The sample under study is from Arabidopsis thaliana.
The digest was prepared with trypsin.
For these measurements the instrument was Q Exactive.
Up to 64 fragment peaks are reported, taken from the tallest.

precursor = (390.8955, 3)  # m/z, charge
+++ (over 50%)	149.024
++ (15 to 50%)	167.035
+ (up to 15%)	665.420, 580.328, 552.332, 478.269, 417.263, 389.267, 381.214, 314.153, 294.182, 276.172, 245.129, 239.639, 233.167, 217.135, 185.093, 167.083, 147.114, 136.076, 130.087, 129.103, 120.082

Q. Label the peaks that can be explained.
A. 147.114 is y1 | 294.182 is y2 | 381.214 is y3 | 478.269 is y4 | 239.639 is y4++ | 417.263 is b3 | 580.328 is b4 | 129.103 is y1-H2O | 130.087 is y1-NH3 | 276.172 is y2-H2O | 389.267 is a3 | 552.332 is a4 | 120.082 is imm. F | 136.076 is imm. Y

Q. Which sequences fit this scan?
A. RLFYIPSFK
Estimated confidence: 99%

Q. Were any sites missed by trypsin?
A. Yes, 1; the enzyme did not cut after R1.